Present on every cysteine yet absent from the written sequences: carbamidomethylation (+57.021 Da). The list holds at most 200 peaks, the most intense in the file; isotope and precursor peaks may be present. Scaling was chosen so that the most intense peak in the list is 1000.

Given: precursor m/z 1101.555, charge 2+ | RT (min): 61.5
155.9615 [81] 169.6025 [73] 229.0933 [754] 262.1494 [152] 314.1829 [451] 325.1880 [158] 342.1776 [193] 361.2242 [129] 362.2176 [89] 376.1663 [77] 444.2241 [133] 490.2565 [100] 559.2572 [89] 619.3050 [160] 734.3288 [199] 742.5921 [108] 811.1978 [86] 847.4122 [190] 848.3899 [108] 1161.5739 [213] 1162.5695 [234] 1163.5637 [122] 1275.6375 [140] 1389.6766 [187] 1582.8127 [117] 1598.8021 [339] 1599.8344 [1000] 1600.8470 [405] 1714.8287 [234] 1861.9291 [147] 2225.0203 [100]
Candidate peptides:
  GGNIFDPLNLNSLLDEEVSR (confidence 0.90)
Chemical formula: C95H152N26O34; From protein: 7SK snRNA methylphosphate capping enzyme (MEPCE, Q7L2J0); Protein positions: 188-207; Order not shown by the fragments: G1-N3, F5-L10, N11-L13, S19-R20
Peak assignments: b3 229.0933 | y2 262.1494 | a4 314.1829 | int PLN 325.1880 | b4 342.1776 | y3 361.2242 | y4 490.2565 | y5 619.3050 | y6 734.3288 | y7 847.4122 | y10 1161.5739 | y10 13C 1162.5695 | y10 13C2 1163.5637

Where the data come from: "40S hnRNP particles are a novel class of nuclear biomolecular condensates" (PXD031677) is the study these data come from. Taxonomy: Homo sapiens. Cleaved with trypsin.